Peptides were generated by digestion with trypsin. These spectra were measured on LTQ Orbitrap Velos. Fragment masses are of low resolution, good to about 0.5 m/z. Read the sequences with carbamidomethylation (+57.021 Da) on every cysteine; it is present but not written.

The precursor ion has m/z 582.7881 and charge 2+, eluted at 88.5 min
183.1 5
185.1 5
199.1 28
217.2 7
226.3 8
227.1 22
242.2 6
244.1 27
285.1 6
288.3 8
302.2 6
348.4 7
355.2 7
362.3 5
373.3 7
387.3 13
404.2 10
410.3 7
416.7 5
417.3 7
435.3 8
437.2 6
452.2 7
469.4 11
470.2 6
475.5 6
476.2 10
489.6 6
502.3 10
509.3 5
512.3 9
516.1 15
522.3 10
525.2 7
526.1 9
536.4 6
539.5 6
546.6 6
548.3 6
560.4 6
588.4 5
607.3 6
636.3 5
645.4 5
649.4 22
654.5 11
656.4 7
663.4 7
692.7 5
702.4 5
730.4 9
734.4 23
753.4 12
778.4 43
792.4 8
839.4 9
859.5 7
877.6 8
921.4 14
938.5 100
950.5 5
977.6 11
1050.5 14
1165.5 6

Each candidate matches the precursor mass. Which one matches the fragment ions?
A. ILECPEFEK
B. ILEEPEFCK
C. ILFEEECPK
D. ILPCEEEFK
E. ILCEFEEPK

E
The number of matched b and y ions is 6 for A, 4 for B, 7 for C, 4 for D and 14 for E.

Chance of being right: 99%
Explained peaks: 199.1 (a(2)), 227.1 (b(2)), 244.1 (y(2)), 355.2 (y(3)-H2O), 373.3 (y(3)), 387.3 (b(3)), 502.3 (y(4)), 516.1 (b(4)), 645.4 (b(5)-H2O), 649.4 (y(5)), 663.4 (b(5)), 778.4 (y(6)), 792.4 (b(6)), 921.4 (b(7)), 938.5 (y(7))